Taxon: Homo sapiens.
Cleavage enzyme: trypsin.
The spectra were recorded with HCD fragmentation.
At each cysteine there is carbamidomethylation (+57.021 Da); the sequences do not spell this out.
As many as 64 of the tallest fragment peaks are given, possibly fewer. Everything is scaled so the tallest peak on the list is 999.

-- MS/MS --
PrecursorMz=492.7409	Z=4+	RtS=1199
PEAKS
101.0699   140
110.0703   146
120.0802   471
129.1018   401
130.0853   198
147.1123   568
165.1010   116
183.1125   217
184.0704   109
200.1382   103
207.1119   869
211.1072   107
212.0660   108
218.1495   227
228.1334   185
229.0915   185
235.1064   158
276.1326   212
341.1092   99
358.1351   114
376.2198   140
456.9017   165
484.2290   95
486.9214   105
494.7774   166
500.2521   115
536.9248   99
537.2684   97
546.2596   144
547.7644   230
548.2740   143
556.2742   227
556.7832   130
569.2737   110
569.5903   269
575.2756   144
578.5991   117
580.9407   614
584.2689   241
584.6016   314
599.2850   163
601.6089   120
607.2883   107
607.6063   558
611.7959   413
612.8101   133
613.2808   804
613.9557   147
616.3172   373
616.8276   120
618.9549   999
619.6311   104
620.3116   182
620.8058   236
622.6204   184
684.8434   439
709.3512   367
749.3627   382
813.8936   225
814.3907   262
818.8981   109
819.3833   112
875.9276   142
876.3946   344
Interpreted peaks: 147.1123 y1, 218.1495 y2, 376.2198 y4, 494.7774 y9 2+, 616.3172 y11 2+, 684.8434 y12 2+, 456.9017 y12 3+, 749.3627 y13 2+, 813.8936 y14 2+, 580.9407 y15 3+, 618.9549 y16 3+, 228.1334 b2, 584.2689 b15 3+, 129.1018 y1-H2O, 130.0853 y1-NH3, 211.1072 b2-NH3, 200.1382 a2, 358.1351 int(NNE), 110.0703 imm(H), 584.6016 b15 3+ M+1, 814.3907 y14 2+ M+1
Peptide candidates:
- LNNEEHNELREVDGTAK (prob. 99%)
Formula: C80H130N26O32
Precursor mass error: +0.0 ppm
Cleavages seen: 10 of 16
Measured neutral mass: 1966.934 Da